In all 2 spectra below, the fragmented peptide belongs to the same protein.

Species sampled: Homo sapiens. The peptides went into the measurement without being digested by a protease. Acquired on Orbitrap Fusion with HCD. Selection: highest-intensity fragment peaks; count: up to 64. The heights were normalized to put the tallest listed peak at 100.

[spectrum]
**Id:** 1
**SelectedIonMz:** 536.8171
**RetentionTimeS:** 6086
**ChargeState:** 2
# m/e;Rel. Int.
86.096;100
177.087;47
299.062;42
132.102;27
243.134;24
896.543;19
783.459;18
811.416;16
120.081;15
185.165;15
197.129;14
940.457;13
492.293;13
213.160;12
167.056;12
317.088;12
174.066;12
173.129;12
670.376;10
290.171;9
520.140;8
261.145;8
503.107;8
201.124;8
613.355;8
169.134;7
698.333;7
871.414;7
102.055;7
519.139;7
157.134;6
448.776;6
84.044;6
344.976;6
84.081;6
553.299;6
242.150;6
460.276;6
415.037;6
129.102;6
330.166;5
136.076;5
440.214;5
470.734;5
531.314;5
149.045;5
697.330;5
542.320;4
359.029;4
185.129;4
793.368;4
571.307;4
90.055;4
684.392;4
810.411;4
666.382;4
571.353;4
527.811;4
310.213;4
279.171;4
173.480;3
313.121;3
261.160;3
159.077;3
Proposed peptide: IVSELAGLLSA
Chance of being right: 0.99
Assignments: 84.044 (imm(E-H2O)), 86.096 (imm(L/I)), 90.055 (y1+), 102.055 (imm(E)), 159.077 (y2-H2O+), 177.087 (y2+), 185.165 (a2+), 213.160 (b2+), 242.150 (internal-LAG), 290.171 (y3+), 330.166 (internal-SEL), 460.276 (y5+), 527.811 (p-H2O++), 531.314 (y6+), 542.320 (b5+), 613.355 (b6+), 670.376 (b7+), 783.459 (b8+), 896.543 (b9+)

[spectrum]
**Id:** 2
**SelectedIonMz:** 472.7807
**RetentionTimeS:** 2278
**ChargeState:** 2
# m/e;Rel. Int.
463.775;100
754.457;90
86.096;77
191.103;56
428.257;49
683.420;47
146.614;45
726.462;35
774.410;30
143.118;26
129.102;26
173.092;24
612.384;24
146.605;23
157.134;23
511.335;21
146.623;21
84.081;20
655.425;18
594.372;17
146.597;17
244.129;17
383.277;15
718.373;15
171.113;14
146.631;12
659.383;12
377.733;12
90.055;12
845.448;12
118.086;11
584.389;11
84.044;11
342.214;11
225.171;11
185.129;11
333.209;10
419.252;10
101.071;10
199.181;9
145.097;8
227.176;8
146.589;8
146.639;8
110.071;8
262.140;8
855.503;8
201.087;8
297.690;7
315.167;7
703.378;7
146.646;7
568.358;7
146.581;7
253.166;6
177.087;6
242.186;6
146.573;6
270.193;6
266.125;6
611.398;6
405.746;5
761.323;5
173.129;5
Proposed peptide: RLLQTAATA
Chance of being right: 0.99
Assignments: 84.044 (imm(Q-NH3)), 86.096 (imm(L/I)), 90.055 (y1+), 101.071 (imm(Q)), 173.092 (y2-H2O+), 191.103 (y2+), 199.181 (internal-LL-CO), 227.176 (internal-LL), 244.129 (y3-H2O+), 253.166 (b2-NH3+), 262.140 (y3+), 270.193 (b2+), 297.690 (b5-H2O++), 315.167 (y4-H2O+), 333.209 (b6-H2O++), 342.214 (b6++), 377.733 (b7++), 383.277 (b3+), 419.252 (b8-H2O++), 428.257 (b8++), 463.775 (p-H2O++), 511.335 (b4+), 584.389 (a5+), 594.372 (b5-H2O+), 612.384 (b5+), 655.425 (a6+), 683.420 (b6+), 726.462 (a7+), 754.457 (b7+), 855.503 (b8+)

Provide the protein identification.
Signal transducer and activator of transcription 3 (STAT3, P40763).

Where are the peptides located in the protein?
RLLQTAATA (114-122), IVSELAGLLSA (217-227).

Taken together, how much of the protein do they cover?
20 out of 770 residues (3%).